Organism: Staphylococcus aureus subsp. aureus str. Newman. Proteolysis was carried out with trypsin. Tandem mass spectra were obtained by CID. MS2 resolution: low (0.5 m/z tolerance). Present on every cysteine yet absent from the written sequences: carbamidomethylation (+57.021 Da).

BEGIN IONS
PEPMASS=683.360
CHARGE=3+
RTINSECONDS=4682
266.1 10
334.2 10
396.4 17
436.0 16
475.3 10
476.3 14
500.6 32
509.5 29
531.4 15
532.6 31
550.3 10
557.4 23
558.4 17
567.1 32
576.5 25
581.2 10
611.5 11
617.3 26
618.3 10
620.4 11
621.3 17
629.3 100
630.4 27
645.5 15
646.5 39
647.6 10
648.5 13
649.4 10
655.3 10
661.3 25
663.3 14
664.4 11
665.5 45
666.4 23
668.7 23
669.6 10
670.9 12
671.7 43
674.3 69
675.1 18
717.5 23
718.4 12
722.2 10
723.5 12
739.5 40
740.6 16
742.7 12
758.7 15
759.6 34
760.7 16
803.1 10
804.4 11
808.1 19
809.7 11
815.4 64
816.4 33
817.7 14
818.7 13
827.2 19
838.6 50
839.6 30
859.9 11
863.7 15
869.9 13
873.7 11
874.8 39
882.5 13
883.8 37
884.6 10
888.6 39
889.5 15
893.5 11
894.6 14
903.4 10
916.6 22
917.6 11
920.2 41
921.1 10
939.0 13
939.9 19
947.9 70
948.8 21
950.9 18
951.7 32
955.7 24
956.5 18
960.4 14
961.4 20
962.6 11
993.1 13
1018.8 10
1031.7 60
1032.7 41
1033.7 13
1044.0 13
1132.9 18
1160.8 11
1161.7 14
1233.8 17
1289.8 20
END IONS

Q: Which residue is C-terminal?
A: Lysine (K)

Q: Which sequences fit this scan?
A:
1. R(+10)VEYAWTDEELNK(+8)LQK(+8), probability 99%

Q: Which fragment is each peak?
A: 396.4 y3 +LQK(+8); 532.6 y4 +K(+8); 646.5 y5 +N; 759.6 y6 +L; 888.6 y7 +E; 509.5 y8++ +E; 567.1 y9++ +D; 1233.8 y10 +T; 629.3 b5; 815.4 b6 +W; 916.6 b7 +T; 1031.7 b8 +D; 645.5 b10++ +EE; 827.2 b13++ +LNK(+8); 883.8 b14++ +L; 947.9 b15++ +Q; 630.4 b5 isotope; 647.6 y5 isotope; 760.7 y6 isotope; 816.4 b6 isotope; 889.5 y7 isotope; 917.6 b7 isotope; 1032.7 b8 isotope

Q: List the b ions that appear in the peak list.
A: b5, b6, b7, b8, b10, b13, b14 and b15.

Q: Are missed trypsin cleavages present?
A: No.

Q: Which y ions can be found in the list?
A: y3, y4, y5, y6, y7, y8, y9 and y10.

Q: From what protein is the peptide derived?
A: DNA topoisomerase 4 subunit B (parE, P0C1S7), residues 551 to 566; number of other genes with the same peptide: 3.